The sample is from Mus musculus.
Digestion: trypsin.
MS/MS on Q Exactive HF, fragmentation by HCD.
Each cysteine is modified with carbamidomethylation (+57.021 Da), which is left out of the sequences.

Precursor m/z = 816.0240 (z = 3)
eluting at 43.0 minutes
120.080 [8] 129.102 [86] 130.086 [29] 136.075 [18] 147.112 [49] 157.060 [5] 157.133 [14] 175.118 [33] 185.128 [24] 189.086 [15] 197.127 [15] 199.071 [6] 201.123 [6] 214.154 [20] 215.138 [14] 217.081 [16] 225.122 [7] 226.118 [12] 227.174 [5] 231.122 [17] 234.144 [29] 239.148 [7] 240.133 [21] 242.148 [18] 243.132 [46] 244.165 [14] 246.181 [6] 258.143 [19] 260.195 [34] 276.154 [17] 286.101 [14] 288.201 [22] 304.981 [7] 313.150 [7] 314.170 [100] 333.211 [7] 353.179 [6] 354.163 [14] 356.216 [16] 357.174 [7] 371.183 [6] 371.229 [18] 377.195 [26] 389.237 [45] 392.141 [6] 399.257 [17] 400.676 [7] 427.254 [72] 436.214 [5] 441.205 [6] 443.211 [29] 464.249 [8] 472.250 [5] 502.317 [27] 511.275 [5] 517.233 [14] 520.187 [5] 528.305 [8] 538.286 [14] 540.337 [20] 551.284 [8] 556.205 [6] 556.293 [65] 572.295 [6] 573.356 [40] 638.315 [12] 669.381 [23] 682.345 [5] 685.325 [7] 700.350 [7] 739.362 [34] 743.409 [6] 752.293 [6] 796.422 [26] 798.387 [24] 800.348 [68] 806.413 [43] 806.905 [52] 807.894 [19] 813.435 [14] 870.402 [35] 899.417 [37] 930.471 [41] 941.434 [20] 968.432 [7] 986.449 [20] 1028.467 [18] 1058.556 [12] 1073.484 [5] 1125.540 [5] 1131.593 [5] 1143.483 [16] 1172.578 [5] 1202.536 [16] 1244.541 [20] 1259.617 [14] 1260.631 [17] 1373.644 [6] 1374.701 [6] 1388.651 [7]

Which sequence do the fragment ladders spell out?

The precursor sits at m/z 816.0240 with charge 3+, so the neutral mass is 2445.050 Da.

y series read C-terminus first; origin at water plus a proton (19.018):
y1 147.112: +128.094 = K
y2 234.144: +87.032 = S
y3 333.211: +99.067 = V
y4 464.249: +131.038 = M
y5 551.284: +87.035 = S
y6 638.315: +87.031 = S
y7 739.362: +101.047 = T
y8 870.402: +131.040 = M
y9 941.434: +71.032 = A
y10 1028.467: +87.033 = S
y12 1244.541: +216.074 = a gap consistent with D + T, or E + S
Delta (MH+ - last y): 1201.52 = a gap, not read here

Start at 1.007 (a proton) and follow the b series from the N-terminus:
b2 189.086: +188.079 = a gap consistent with G + M, or S + T
b 517.233: +328.147 = a gap, not read here
b 685.325: +168.092 = a gap consistent with A + P
b 800.348: +115.023 = D
b 899.417: +99.069 = V
b 986.449: +87.032 = S
b 1073.484: +87.035 = S
b 1202.536: +129.052 = E

So far the sequence reads <188.079><328.147><168.092>DVSSE<216.074>SAMTSSMVSK, with masses in place of the unread parts.

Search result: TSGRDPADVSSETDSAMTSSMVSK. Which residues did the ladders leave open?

- TS: calculated 188.080, observed 188.079
- GRD: calculated 328.150, observed 328.147
- PA: calculated 168.090, observed 168.092
- TD: calculated 216.075, observed 216.074
The peptide's calculated mass is 2445.064 Da.

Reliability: 99%
Ions assigned:
147.112 → y1
234.144 → y2
333.211 → y3
464.249 → y4
551.284 → y5
638.315 → y6
739.362 → y7
870.402 → y8
941.434 → y9
1028.467 → y10
1244.541 → y12
189.086 → b2
517.233 → b5
685.325 → b7
800.348 → b8
400.676 → b8++
899.417 → b9
986.449 → b10
1073.484 → b11
1202.536 → b12
129.102 → y1-H2O
130.086 → y1-NH3
441.205 → b9-H2O++
968.432 → b10-H2O